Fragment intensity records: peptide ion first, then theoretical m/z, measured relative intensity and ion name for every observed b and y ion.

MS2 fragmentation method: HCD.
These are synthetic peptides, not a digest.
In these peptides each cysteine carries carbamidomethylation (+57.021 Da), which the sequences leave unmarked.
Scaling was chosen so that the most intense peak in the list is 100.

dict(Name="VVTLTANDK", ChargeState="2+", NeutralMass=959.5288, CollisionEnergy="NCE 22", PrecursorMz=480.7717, peak_list=[(147.11, 0.57, "y1"), (199.14, 61.82, "b2"), (262.14, 0.70, "y2"), (300.19, 10.23, "b3"), (331.18, 0.19, "y6++"), (376.18, 2.10, "y3"), (381.70, 10.00, "y7++"), (413.28, 1.79, "b4"), (431.24, 2.51, "y8++"), (447.22, 6.52, "y4"), (514.32, 1.22, "b5"), (548.27, 20.85, "y5"), (585.36, 0.22, "b6"), (661.35, 11.92, "y6"), (699.40, 0.08, "b7"), (762.40, 100.00, "y7"), (814.43, 0.17, "b8"), (861.47, 4.78, "y8")])

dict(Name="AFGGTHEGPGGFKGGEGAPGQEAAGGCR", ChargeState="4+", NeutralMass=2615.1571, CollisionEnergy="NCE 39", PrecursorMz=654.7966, peak_list=[(175.12, 18.19, "y1"), (219.11, 9.84, "b2"), (225.10, 3.03, "y4++"), (260.62, 4.44, "y5++"), (276.13, 2.30, "b3"), (296.14, 1.54, "y6++"), (335.15, 4.83, "y2"), (392.17, 14.89, "y3"), (449.19, 93.41, "y4"), (501.72, 10.96, "y10++"), (520.23, 100.00, "y5"), (537.24, 1.68, "y11++"), (571.26, 13.00, "b6"), (571.27, 13.00, "b19+++"), (590.27, 1.51, "b20+++"), (591.27, 81.30, "y6"), (630.28, 1.40, "y13++"), (650.81, 2.17, "b14++"), (679.32, 2.79, "b15++"), (700.30, 19.32, "b7"), (720.31, 46.19, "y7"), (742.34, 1.84, "b25+++"), (743.84, 4.19, "b16++"), (757.33, 15.48, "b8"), (772.35, 10.17, "b17++"), (807.87, 21.72, "b18++"), (848.37, 8.75, "y8"), (884.91, 4.18, "b20++"), (905.39, 18.57, "y9"), (911.40, 6.13, "b10"), (948.93, 2.33, "b21++"), (968.42, 9.41, "b11"), (1002.44, 4.54, "y10"), (1013.46, 1.99, "b22++"), (1115.49, 16.77, "b12"), (1243.59, 2.81, "b13"), (1614.73, 1.69, "b18")])

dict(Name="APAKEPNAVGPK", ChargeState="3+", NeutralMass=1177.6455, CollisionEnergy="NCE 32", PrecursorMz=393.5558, peak_list=[(147.11, 23.78, "y1"), (169.10, 22.72, "b2"), (240.13, 15.62, "b3"), (244.17, 26.29, "y2"), (301.19, 69.48, "y3"), (341.70, 9.59, "y7++"), (354.69, 7.15, "b7++"), (400.26, 26.98, "y4"), (470.27, 15.89, "y9++"), (471.29, 28.17, "y5"), (497.27, 9.81, "b5"), (505.79, 32.81, "y10++"), (554.31, 18.04, "y11++"), (585.34, 8.54, "y6"), (682.39, 100.00, "y7"), (811.43, 49.29, "y8"), (939.53, 7.79, "y9"), (1010.56, 7.50, "y10")])

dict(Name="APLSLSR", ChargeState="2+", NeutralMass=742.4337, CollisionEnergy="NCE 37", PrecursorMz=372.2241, peak_list=[(169.10, 18.62, "b2"), (175.12, 25.24, "y1"), (262.15, 7.04, "y2"), (282.18, 0.34, "b3"), (336.71, 4.15, "y6++"), (369.21, 0.20, "b4"), (375.24, 9.72, "y3"), (462.27, 100.00, "y4"), (575.35, 87.74, "y5"), (672.40, 9.45, "y6")])

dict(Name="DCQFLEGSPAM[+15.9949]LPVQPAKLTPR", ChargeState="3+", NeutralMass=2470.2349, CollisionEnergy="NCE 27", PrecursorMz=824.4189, peak_list=[(175.12, 1.63, "y1"), (272.17, 8.97, "y2"), (276.06, 35.03, "b2"), (373.22, 9.59, "y3"), (391.75, 4.86, "y7++"), (404.12, 51.22, "b3"), (486.30, 4.67, "y4"), (551.19, 49.49, "b4"), (553.84, 22.42, "y10++"), (610.38, 7.29, "y11++"), (614.40, 3.93, "y5"), (664.28, 15.20, "b5"), (683.90, 7.19, "y12++"), (685.44, 2.14, "y6"), (719.42, 4.83, "y13++"), (767.94, 100.00, "y14++"), (782.49, 39.23, "y7"), (793.32, 9.14, "b6"), (811.46, 20.63, "y15++"), (839.97, 96.04, "y16++"), (850.34, 1.97, "b7"), (904.49, 83.06, "y17++"), (910.55, 11.29, "y8"), (937.37, 4.87, "b8"), (961.03, 71.14, "y18++"), (1009.62, 5.15, "y9"), (1034.57, 42.04, "y19++"), (1098.60, 12.07, "y20++"), (1106.67, 87.65, "y10"), (1219.75, 14.97, "y11"), (1366.79, 2.70, "y12"), (1437.82, 1.78, "y13"), (1534.88, 3.56, "y14")])

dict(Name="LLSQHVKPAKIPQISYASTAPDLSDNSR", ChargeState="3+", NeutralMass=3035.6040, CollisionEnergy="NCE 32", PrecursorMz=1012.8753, peak_list=[(175.12, 12.51, "y1"), (227.18, 11.27, "b2"), (376.19, 39.04, "y3"), (452.21, 12.18, "y8++"), (491.22, 5.09, "y4"), (551.84, 4.71, "b10++"), (578.25, 8.28, "y5"), (579.32, 31.47, "b5"), (608.38, 21.72, "b11++"), (678.39, 38.92, "b6"), (691.34, 49.27, "y6"), (720.94, 12.43, "b13++"), (777.48, 11.88, "b14++"), (806.49, 18.27, "b7"), (821.00, 8.14, "b15++"), (902.53, 7.62, "b16++"), (903.42, 100.00, "y8"), (911.43, 12.35, "y17++"), (938.05, 10.64, "b17++"), (974.45, 30.83, "y9"), (1075.50, 31.20, "y10"), (1102.67, 9.92, "b10"), (1162.53, 58.98, "y11"), (1180.12, 7.21, "y22++"), (1215.76, 27.00, "b11"), (1233.57, 49.37, "y12"), (1396.63, 24.33, "y13"), (1483.67, 38.55, "y14"), (1596.75, 12.28, "y15"), (1821.86, 11.32, "y17")])